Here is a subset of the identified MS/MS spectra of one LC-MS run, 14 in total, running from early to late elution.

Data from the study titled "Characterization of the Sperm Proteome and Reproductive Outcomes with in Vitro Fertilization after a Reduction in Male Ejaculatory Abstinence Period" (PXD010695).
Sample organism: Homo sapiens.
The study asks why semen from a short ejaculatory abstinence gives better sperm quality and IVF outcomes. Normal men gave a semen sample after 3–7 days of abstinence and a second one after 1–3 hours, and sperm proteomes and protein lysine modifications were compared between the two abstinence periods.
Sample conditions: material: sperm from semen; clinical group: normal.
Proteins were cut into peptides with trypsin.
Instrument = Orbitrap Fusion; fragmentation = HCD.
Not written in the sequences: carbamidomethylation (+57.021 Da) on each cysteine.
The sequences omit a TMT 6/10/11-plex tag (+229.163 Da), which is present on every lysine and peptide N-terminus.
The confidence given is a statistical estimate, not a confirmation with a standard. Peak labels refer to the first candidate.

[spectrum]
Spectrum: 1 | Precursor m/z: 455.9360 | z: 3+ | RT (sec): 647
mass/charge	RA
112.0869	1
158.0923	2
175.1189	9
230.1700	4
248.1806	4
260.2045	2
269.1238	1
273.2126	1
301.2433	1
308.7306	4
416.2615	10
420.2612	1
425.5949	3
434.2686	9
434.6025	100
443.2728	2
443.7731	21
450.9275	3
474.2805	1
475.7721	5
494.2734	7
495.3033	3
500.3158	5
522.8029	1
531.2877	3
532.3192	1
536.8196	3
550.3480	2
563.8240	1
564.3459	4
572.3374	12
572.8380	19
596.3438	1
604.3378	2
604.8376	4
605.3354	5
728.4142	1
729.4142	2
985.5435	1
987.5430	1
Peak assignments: 434.6025 [p-CH4SO+++]; 416.2615 [y3]; 175.1189 [y1]; 475.7721 [b4++]; 230.1700 [tag ion]; 495.3033 [y6++]; 531.2877 [y4]; 158.0923 [y1-NH3]; 532.3192 [b5++]; 596.3438 [b6++]; 112.0869 [Imm-R-NH3]
Proposed peptide: M(+15.99)KTDIQR (0.90)
Molecular formula: C52[13C]8H106N14[15N]2O17S
Error: +0.7 ppm
Explained intensity: 53%

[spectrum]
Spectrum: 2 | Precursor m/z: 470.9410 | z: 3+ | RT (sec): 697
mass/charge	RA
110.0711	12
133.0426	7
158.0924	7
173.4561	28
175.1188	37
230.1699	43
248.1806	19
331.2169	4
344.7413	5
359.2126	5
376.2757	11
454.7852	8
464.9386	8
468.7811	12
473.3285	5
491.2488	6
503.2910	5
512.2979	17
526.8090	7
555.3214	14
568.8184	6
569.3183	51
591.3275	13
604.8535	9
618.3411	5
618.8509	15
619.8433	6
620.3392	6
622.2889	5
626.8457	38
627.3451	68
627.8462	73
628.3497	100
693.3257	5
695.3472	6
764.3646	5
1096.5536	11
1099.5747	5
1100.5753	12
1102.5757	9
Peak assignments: 569.3183 [b6++]; 230.1699 [tag ion]; 175.1188 [y1]; 512.2979 [b5++]; 618.8509 [b7++]; 468.7811 [b4++]; 464.9386 [p-H2O+++]; 158.0924 [y1-NH3]; 526.8090 [y7++]; 695.3472 [y6]; 503.2910 [b5-H2O++]; 359.2126 [b1]; 331.2169 [a1]
Proposed peptide: EKGYSNVR (0.99)
Molecular formula: C56[13C]8H105N15[15N]2O18
Error: -1.5 ppm
Explained intensity: 31%

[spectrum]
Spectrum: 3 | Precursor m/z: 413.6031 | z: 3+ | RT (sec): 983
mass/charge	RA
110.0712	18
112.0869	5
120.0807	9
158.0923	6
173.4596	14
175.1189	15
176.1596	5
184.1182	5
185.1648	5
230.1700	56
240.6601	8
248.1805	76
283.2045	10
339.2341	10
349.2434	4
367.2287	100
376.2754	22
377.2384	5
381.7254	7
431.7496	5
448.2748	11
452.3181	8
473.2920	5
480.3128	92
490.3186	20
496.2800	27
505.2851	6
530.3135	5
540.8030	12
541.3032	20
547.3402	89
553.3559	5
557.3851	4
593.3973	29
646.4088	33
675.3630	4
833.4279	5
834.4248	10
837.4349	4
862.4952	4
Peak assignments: 367.2287 [b1]; 480.3128 [b2]; 547.3402 [y3]; 230.1700 [tag ion]; 646.4088 [y4]; 593.3973 [b3]; 376.2754 [y1]; 490.3186 [y2]; 110.0712 [Imm-H]; 339.2341 [a1]; 240.6601 [b2++]; 452.3181 [a2]; 473.2920 [y2-NH3]; 530.3135 [y3-NH3]; 184.1182 [b1++]
Proposed peptide: HILVGNK (0.99)
Molecular formula: C51[13C]8H101N13[15N]2O13
Error: -3.0 ppm
Explained intensity: 64%

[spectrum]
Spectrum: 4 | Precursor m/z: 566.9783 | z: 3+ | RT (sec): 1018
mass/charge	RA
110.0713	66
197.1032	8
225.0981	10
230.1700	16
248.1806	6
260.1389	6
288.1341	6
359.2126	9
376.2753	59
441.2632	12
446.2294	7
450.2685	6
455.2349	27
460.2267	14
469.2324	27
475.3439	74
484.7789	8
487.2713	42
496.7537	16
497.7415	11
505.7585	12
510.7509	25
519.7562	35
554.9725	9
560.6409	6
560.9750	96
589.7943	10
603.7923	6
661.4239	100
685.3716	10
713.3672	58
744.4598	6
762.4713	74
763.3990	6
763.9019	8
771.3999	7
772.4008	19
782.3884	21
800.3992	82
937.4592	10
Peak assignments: 661.4239 [y3]; 560.9750 [p-H2O+++]; 800.3992 [b5]; 762.4713 [y4]; 475.3439 [y2]; 110.0713 [Imm-H]; 376.2753 [y1]; 713.3672 [b4]; 487.2713 [b2]; 519.7562 [b7++]; 469.2324 [b6++]; 510.7509 [b7-H2O++]; 782.3884 [b5-H2O]; 772.4008 [a5]; 230.1700 [tag ion]; 460.2267 [b6-H2O++]; 441.2632 [y5-H2O++]; 685.3716 [a4]; 225.0981 [internal SH]; 937.4592 [b6]; 359.2126 [b1]; 484.7789 [y6-H2O++]; 197.1032 [internal SH-CO]; 260.1389 [internal TW-CO]; 288.1341 [internal TW]; 603.7923 [b8-H2O++]; 450.2685 [y5++]; 744.4598 [y4-H2O]
Proposed peptide: EQPESHTWVK (0.99)
Molecular formula: C71[13C]8H121N17[15N]2O22
Error: -0.7 ppm
Explained intensity: 88%

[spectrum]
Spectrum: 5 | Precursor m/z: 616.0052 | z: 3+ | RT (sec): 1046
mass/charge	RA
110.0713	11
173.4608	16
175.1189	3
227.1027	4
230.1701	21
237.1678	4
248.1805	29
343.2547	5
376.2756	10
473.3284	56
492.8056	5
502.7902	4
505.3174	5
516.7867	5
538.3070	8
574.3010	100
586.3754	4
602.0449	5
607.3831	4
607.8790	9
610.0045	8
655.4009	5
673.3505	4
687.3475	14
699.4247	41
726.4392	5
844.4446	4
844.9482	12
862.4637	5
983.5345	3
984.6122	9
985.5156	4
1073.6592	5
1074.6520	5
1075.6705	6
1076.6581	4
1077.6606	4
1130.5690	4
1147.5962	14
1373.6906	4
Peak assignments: 574.3010 [b8++]; 473.3284 [y2]; 699.4247 [y4]; 230.1701 [tag ion]; 1147.5962 [b8]; 687.3475 [b10++]; 376.2756 [y1]; 610.0045 [p-H2O+++]; 516.7867 [b7++]; 237.1678 [y2++]; 1130.5690 [b8-NH3]; 227.1027 [internal PE]; 1373.6906 [b10]
Proposed peptide: YRPLGSEDPEPK (0.90)
Molecular formula: C77[13C]8H134N18[15N]2O25
Error: -5.4 ppm
Explained intensity: 61%

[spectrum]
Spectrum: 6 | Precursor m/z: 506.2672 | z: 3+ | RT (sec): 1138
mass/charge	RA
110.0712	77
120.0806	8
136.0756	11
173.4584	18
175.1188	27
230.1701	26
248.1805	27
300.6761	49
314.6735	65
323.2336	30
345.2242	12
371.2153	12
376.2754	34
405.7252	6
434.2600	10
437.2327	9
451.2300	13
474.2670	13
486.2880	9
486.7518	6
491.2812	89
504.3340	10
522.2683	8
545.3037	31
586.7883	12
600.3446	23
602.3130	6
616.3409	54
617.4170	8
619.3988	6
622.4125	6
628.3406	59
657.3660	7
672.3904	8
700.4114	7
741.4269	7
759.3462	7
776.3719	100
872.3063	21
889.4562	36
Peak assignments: 776.3719 [y7]; 491.2812 [b3]; 110.0712 [Imm-H]; 314.6735 [b4++]; 628.3406 [b4]; 616.3409 [y6]; 889.4562 [y8]; 545.3037 [y5]; 175.1188 [y1]; 230.1701 [tag ion]; 600.3446 [a4]; 451.2300 [b6++]; 474.2670 [y4]; 345.2242 [y3]; 371.2153 [b5++]; 586.7883 [b9++]; 434.2600 [b2]; 522.2683 [b8++]; 120.0806 [Imm-F]; 741.4269 [b5]; 759.3462 [y7-NH3]; 486.7518 [b7++]
Proposed peptide: GFGHLCAAEVAR (0.99)
Molecular formula: C63[13C]4H106N19[15N]O18S
Error: -1.4 ppm
Explained intensity: 72%

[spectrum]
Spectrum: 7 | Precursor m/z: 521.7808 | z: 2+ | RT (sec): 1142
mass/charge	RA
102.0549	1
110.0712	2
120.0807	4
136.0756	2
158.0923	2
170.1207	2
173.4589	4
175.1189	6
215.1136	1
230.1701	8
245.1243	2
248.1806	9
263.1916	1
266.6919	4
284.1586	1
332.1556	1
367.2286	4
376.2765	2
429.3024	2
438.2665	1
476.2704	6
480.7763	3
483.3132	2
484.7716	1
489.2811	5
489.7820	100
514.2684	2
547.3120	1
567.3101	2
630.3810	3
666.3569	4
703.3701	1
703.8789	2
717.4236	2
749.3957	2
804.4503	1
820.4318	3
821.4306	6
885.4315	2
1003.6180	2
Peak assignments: 489.7820 [p-CH4SO++]; 230.1701 [tag ion]; 175.1189 [y1]; 666.3569 [y6]; 120.0807 [Imm-F]; 630.3810 [b4-CH4SO]; 158.0923 [y1-NH3]; 245.1243 [y2-NH3]; 483.3132 [b3-CH4SO]; 804.4503 [b6-CH4SO]; 547.3120 [b3]; 332.1556 [y3-NH3]
Proposed peptide: M(+15.99)GIFSSR (0.90)
Molecular formula: C42[13C]4H76N11[15N]O13S
Error: -0.9 ppm
Explained intensity: 65%

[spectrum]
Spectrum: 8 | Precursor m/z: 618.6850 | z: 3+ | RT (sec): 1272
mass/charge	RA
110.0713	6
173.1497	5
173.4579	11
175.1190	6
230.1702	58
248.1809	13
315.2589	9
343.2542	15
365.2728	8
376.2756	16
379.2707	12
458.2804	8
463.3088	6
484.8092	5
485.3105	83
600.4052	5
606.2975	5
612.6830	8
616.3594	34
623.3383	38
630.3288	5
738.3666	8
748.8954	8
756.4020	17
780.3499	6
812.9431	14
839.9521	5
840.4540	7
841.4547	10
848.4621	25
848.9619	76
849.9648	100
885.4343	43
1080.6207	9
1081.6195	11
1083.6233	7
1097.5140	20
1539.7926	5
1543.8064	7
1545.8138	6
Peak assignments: 485.3105 [b5++]; 230.1702 [tag ion]; 885.4343 [y5]; 623.3383 [y3]; 616.3594 [b7++]; 1097.5140 [y7]; 756.4020 [y9++]; 376.2756 [y1]; 343.2542 [b1]; 379.2707 [b3++]; 315.2589 [a1]; 612.6830 [p-H2O+++]; 738.3666 [y4]; 463.3088 [y2]
Proposed peptide: LGKPDFDCSK (0.99)
Molecular formula: C74[13C]12H139N16[15N]3O23S
Error: +0.3 ppm
Explained intensity: 50%

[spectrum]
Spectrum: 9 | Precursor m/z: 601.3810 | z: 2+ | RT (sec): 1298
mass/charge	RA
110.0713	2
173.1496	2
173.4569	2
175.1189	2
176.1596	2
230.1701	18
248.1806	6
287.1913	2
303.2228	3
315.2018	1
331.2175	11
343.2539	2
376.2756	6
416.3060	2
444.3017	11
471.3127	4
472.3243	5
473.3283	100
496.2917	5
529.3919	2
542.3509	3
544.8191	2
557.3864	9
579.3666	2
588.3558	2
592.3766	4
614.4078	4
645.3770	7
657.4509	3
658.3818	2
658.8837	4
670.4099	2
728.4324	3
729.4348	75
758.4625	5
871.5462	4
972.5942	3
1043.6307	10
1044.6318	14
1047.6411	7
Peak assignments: 473.3283 [y2]; 729.4348 [b5]; 230.1701 [tag ion]; 444.3017 [b2]; 331.2175 [b1]; 557.3864 [b3]; 645.3770 [y4]; 376.2756 [y1]; 758.4625 [y5]; 871.5462 [y6]; 592.3766 [p-H2O++]; 614.4078 [b4]; 303.2228 [a1]; 416.3060 [a2]; 588.3558 [y3]; 529.3919 [a3]
Proposed peptide: TLLGDPK (0.99)
Molecular formula: C49[13C]8H98N10[15N]2O15
Error: -0.8 ppm
Explained intensity: 74%

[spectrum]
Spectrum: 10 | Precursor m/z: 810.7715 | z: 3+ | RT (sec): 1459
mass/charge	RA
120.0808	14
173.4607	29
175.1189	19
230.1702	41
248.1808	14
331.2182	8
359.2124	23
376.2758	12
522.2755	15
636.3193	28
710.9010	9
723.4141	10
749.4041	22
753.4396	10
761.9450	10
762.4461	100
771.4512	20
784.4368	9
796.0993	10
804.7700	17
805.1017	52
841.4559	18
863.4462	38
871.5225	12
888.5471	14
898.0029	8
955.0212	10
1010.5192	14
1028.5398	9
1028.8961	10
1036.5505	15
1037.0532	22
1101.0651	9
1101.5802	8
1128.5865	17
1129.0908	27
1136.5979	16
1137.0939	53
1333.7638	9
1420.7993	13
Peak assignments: 805.1017 [p-NH3+++]; 230.1702 [tag ion]; 863.4462 [b5]; 636.3193 [b3]; 359.2124 [b1]; 749.4041 [b4]; 1037.0532 [y16++ M+1]; 175.1189 [y1]; 841.4559 [y13++]; 804.7700 [p-H2O+++]; 1036.5505 [y16++]; 522.2755 [b2]; 1010.5192 [b6]; 888.5471 [y5]; 120.0808 [Imm-F]; 1420.7993 [y11]; 871.5225 [y5-NH3]; 955.0212 [y15++]; 710.9010 [y11++]; 1333.7638 [y10]; 784.4368 [y12++]; 331.2182 [a1]; 898.0029 [y14++]
Proposed peptide: EYNLNFSGSSTIQEVKR (0.99)
Molecular formula: C101[13C]8H174N26[15N]2O34
Error: -1.2 ppm
Explained intensity: 54%

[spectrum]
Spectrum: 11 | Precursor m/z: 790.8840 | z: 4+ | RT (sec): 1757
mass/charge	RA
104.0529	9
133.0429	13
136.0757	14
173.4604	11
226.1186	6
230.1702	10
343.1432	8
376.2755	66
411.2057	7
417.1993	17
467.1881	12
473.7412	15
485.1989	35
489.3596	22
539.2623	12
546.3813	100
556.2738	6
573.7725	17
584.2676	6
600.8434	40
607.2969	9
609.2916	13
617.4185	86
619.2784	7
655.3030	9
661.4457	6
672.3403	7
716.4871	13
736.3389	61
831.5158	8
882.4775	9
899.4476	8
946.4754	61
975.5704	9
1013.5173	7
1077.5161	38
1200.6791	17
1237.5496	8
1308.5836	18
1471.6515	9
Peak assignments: 546.3813 [y3]; 617.4185 [y4]; 376.2755 [y1]; 946.4754 [b6]; 736.3389 [b4]; 600.8434 [y11++]; 1077.5161 [b7]; 485.1989 [internal PGAGSD]; 489.3596 [y2]; 1308.5836 [b9]; 1200.6791 [y11]; 136.0757 [Imm-Y]; 133.0429 [Imm-C(cam)]; 716.4871 [y5]; 230.1702 [tag ion]; 104.0529 [Imm-M]; 975.5704 [y8]; 882.4775 [b6-CH4SO]; 1471.6515 [b10]; 607.2969 [b3]; 1237.5496 [b8]; 831.5158 [y6]; 1013.5173 [b7-CH4SO]; 672.3403 [b4-CH4SO]; 226.1186 [internal PGA]
Proposed peptide: M(+15.99)TEEPLMCAYCVTEPGAGSDVAGIK (0.99)
Molecular formula: C128[13C]8H220N30[15N]2O45S4
Error: +2.1 ppm
Explained intensity: 81%

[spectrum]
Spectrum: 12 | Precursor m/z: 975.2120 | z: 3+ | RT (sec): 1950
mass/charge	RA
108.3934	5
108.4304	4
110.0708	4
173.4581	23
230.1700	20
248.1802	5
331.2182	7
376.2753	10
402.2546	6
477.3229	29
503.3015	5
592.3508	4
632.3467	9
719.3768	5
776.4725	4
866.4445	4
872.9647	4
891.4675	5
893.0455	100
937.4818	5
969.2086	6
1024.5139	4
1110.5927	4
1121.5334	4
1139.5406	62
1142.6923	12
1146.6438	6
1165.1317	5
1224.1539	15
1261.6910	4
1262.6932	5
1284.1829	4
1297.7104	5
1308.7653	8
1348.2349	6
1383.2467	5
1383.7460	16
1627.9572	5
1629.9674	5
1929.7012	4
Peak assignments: 893.0455 [y14++]; 1139.5406 [b9]; 477.3229 [y2]; 230.1700 [tag ion]; 1224.1539 [b21++]; 1142.6923 [y9]; 376.2753 [y1]; 632.3467 [b4]; 331.2182 [b1]; 1146.6438 [y19++]; 969.2086 [p-H2O+++]; 402.2546 [b2]; 719.3768 [b5]; 503.3015 [b3]; 891.4675 [b14++]; 937.4818 [b7]; 1261.6910 [y21++]; 1121.5334 [b9-H2O]; 776.4725 [y5]; 1024.5139 [b8]; 866.4445 [b6]; 592.3508 [y3]
Proposed peptide: TATESFASDPILYRPVAVALDTK (0.99)
Molecular formula: C127[13C]8H217N29[15N]2O40
Error: +1.1 ppm
Explained intensity: 74%

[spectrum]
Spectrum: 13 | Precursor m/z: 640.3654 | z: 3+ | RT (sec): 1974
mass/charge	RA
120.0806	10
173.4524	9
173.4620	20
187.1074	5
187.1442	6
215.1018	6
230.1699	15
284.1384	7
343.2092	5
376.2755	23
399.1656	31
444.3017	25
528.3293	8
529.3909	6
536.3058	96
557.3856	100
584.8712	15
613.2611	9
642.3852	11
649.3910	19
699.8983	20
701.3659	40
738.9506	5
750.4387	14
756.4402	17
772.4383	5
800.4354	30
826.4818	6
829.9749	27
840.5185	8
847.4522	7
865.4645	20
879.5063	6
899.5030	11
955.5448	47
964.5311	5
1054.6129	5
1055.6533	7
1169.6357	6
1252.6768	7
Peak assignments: 557.3856 [b3]; 536.3058 [y2]; 955.5448 [b6]; 399.1656 [internal PWD]; 444.3017 [b2]; 376.2755 [y1]; 865.4645 [y5]; 649.3910 [y3]; 230.1699 [tag ion]; 750.4387 [y4]; 613.2611 [internal PWDVD]; 840.5185 [b5]; 847.4522 [y5-H2O]; 1252.6768 [b9-H2O]; 284.1384 [internal PW]; 1169.6357 [b8]; 529.3909 [a3]; 215.1018 [internal DV]; 1054.6129 [b7]; 964.5311 [y6]; 187.1074 [internal DV-CO]
Proposed peptide: TIIPWDVDTICK (0.99)
Molecular formula: C82[13C]8H145N17[15N]2O24S
Error: +5.4 ppm
Explained intensity: 64%

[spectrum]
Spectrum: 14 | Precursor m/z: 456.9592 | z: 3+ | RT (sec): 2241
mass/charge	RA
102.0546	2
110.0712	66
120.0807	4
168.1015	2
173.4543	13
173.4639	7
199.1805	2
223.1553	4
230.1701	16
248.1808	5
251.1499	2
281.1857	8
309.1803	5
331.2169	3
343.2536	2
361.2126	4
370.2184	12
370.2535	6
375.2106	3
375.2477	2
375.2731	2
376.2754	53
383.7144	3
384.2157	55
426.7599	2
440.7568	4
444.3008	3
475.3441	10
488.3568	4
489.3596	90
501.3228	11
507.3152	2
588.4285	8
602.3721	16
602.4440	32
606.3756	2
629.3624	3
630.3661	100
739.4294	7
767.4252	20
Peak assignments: 630.3661 [b4]; 489.3596 [y2]; 110.0712 [Imm-H]; 384.2157 [b5++]; 376.2754 [y1]; 602.4440 [y3]; 767.4252 [b5]; 602.3721 [a4]; 230.1701 [tag ion]; 501.3228 [b3]; 739.4294 [a5]; 370.2535 [y4++]; 223.1553 [internal HI-CO]; 440.7568 [b6++]; 331.2169 [b1]; 375.2106 [b5-H2O++]; 444.3008 [b2]; 102.0546 [Imm-E]; 251.1499 [internal HI]
Proposed peptide: TLGEHIIK (0.99)
Molecular formula: C57[13C]8H111N13[15N]2O16
Error: +1.1 ppm
Explained intensity: 83%